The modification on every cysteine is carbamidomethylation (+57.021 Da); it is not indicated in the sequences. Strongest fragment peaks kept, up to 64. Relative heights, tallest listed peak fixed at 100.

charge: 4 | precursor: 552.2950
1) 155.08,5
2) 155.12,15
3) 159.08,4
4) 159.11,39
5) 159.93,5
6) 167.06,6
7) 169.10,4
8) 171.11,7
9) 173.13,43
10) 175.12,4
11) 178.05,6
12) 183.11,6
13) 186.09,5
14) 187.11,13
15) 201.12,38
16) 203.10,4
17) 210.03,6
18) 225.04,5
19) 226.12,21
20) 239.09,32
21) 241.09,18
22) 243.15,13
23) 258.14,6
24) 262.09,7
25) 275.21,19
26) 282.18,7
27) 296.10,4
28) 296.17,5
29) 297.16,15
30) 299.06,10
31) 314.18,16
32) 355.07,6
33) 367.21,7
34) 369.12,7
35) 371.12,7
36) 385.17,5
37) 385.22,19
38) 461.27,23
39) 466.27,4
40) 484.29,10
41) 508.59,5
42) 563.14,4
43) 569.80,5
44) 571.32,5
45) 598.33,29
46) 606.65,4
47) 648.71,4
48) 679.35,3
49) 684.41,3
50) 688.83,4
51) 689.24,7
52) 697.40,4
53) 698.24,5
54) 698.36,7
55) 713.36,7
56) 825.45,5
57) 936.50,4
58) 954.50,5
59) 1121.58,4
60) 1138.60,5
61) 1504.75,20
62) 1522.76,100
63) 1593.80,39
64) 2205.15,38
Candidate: LSVANKAPGTEGQQQVHGEKK 0.99
Molecular formula: C93H156N30O32
Calculated mass: 2205.1502 Da
Precursor error: +0.3 ppm
Share of listed intensity explained: 66%
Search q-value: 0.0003
Peak assignments:
1) 155.08,5 "internal PG"
2) 155.12,15 "?"
3) 159.08,4 "internal GT"
4) 159.11,39 "internal SV-CO"
5) 159.93,5 "?"
6) 167.06,6 "?"
7) 169.10,4 "internal AP"
8) 171.11,7 "internal VA"
9) 173.13,43 "a2"
10) 175.12,4 "?"
11) 178.05,6 "?"
12) 183.11,6 "b2-H2O"
13) 186.09,5 "internal AN"
14) 187.11,13 "internal SV"
15) 201.12,38 "b2"
16) 203.10,4 "?"
17) 210.03,6 "?"
18) 225.04,5 "?"
19) 226.12,21 "internal APG"
20) 239.09,32 "?"
21) 241.09,18 "?"
22) 243.15,13 "internal NK"
23) 258.14,6 "internal EK"
24) 262.09,7 "?"
25) 275.21,19 "y2"
26) 282.18,7 "b3-H2O"
27) 296.10,4 "?"
28) 296.17,5 "?"
29) 297.16,15 "?"
30) 299.06,10 "?"
31) 314.18,16 "internal ANK"
32) 355.07,6 "?"
33) 367.21,7 "?"
34) 369.12,7 "?"
35) 371.12,7 "?"
36) 385.17,5 "internal PGTE"
37) 385.22,19 "internal ANKA"
38) 461.27,23 "y4"
39) 466.27,4 "?"
40) 484.29,10 "?"
41) 508.59,5 "?"
42) 563.14,4 "?"
43) 569.80,5 "y10^2"
44) 571.32,5 "?"
45) 598.33,29 "y5"
46) 606.65,4 "?"
47) 648.71,4 "?"
48) 679.35,3 "?"
49) 684.41,3 "b7"
50) 688.83,4 "?"
51) 689.24,7 "?"
52) 697.40,4 "y6"
53) 698.24,5 "?"
54) 698.36,7 "y20^3"
55) 713.36,7 "y13^2"
56) 825.45,5 "y7"
57) 936.50,4 "y8-NH3"
58) 954.50,5 "?"
59) 1121.58,4 "y10-NH3"
60) 1138.60,5 "y10"
61) 1504.75,20 "y14-H2O"
62) 1522.76,100 "y14"
63) 1593.80,39 "y15"
64) 2205.15,38 "?"

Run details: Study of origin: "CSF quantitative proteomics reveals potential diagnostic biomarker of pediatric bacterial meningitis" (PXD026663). Species of origin: Homo sapiens. Conditions of this sample: material: cerebrospinal fluid. The proteins had been digested by trypsin. The mass spectrometer used for acquisition was Q Exactive. Fragment peaks have been charge-reduced to 1+ wherever their charge could be determined.